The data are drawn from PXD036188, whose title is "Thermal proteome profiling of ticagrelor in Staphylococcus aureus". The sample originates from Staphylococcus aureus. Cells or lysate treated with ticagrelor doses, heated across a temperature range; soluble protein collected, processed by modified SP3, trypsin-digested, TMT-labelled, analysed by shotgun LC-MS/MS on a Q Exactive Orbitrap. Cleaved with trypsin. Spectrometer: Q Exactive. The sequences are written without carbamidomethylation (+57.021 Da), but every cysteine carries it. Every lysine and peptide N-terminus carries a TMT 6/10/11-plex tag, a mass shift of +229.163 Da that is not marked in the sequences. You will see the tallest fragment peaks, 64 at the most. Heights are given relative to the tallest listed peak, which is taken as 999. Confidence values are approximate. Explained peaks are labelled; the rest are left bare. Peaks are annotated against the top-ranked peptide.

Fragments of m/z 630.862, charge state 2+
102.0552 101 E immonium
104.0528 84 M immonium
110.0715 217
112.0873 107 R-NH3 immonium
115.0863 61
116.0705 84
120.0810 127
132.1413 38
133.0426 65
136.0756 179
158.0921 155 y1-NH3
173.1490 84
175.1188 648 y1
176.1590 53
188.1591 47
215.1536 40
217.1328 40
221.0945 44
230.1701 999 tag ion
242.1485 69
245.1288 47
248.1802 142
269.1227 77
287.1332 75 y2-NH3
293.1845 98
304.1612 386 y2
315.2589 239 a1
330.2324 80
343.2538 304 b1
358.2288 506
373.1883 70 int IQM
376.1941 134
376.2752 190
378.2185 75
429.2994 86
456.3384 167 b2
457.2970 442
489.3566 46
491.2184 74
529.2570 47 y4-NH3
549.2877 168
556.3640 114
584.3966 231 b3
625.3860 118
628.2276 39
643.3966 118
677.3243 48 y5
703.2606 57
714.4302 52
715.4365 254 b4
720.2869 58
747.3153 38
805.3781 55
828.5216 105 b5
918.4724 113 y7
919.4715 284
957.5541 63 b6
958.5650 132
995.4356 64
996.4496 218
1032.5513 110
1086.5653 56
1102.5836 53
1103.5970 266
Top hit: IIQMLEER, almost certain, 99%
Elemental formula: C52[13C]4H98N13[15N]O16S
Intensity explained: 45%
Organism: Staphylococcus aureus